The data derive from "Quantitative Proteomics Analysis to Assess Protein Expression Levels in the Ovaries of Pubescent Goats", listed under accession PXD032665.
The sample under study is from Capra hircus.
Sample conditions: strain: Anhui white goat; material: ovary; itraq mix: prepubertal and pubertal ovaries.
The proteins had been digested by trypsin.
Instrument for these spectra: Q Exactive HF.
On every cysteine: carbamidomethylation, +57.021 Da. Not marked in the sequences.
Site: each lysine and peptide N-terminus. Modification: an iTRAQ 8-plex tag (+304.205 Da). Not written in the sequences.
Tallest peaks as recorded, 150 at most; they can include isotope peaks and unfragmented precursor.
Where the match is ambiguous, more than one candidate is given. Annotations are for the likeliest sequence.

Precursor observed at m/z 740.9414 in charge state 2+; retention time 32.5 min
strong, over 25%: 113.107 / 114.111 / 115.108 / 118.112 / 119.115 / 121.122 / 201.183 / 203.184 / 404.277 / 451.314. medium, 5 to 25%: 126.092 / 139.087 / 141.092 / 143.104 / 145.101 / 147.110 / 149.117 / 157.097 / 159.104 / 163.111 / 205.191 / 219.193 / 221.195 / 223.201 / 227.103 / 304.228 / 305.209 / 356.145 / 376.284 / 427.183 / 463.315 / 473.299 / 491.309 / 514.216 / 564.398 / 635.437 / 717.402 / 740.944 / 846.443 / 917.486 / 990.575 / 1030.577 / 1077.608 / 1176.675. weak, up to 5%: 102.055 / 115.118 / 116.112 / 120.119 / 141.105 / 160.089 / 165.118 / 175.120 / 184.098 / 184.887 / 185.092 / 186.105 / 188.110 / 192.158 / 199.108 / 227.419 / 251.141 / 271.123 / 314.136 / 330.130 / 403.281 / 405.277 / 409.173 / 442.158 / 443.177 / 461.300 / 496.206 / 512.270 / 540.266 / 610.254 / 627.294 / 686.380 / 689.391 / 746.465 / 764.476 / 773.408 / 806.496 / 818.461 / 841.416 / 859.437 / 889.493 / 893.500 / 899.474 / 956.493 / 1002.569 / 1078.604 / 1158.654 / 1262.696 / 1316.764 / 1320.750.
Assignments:
102.055 → E immonium
113.107 → tag reporter
114.111 → tag reporter
115.108 → tag reporter
115.118 → tag reporter
116.112 → tag reporter
118.112 → tag reporter
119.115 → tag reporter
120.119 → tag reporter
121.122 → tag reporter
305.209 → cleaved tag
356.145 → int PEE
376.284 → a1
404.277 → b1
405.277 → b1 13C
443.177 → int SPEE
451.314 → y1
463.315 → a2
473.299 → b2-H2O
491.309 → b2
540.266 → int PEEAI
564.398 → y2
635.437 → y3
717.402 → b4
740.944 → p²⁺
746.465 → y4-H2O
764.476 → y4
846.443 → b5
889.493 → a6
899.474 → b6-H2O
917.486 → b6
990.575 → y6
1077.608 → y7
1078.604 → y7 13C
Top hit: VSPEEAIK, 99%
Elemental formula: C52[13C]14H113N15[15N]2O20 | Calculated monoisotopic mass: 1479.8758 Da | Share of listed intensity explained: 69% | Order not fixed by the main ion series: P3-E4